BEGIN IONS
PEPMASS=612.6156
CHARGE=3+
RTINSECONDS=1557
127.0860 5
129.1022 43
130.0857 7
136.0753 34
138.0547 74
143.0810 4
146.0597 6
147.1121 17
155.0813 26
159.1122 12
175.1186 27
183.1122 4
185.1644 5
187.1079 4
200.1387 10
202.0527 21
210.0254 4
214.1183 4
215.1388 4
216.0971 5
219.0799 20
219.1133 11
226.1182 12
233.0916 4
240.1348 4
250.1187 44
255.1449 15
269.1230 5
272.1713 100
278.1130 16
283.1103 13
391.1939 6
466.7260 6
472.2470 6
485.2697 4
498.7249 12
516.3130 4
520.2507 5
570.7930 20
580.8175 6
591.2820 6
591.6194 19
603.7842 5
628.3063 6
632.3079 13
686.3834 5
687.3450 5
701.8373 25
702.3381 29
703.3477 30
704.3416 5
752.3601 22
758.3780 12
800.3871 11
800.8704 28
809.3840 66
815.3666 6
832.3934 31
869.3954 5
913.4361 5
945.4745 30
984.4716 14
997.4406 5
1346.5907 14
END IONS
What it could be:
1. AM[Oxidation]NTFDRPEAGSAAEPR, 99%
Modifications: oxidation on M2
Explained intensity: 46%
Protein match: NADH:quinone oxidoreductase/Mrp antiporter transmembrane domain-containing protein (PANT1444_LOCUS1228, A0A7S0HC62)
Position in protein: 380-396
Species: Phaeocystis antarctica
Residues whose order the peaks leave open: A1-M2, P8-E9, G11-A13, A14-E15
Ions assigned: 155.08 b2-CH4SO | 175.12 y1 | 216.10 int AGS | 219.08 b2 | 255.14 y2-NH3 | 269.12 b3-CH4SO | 272.17 y2 | 472.25 y4 | 520.25 int TFDR | 570.79 y11++ | 591.28 p-CH4SO+++ | 628.31 y12++ | 687.35 y7 | 701.84 y13++ | 702.34 y13++ isotope | 752.36 y14++ | 758.38 y8 | 800.39 y15-H2O++ | 800.87 y15-NH3++ | 809.38 y15++ | 984.47 y10 | 1346.59 b13-H2O

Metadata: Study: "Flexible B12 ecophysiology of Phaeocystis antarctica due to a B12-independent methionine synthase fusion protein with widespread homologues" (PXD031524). The sample was sourced from Phaeocystis antarctica. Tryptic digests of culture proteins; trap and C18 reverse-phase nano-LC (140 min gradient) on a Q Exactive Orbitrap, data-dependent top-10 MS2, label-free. enzyme=trypsin. The instrument used was Q Exactive.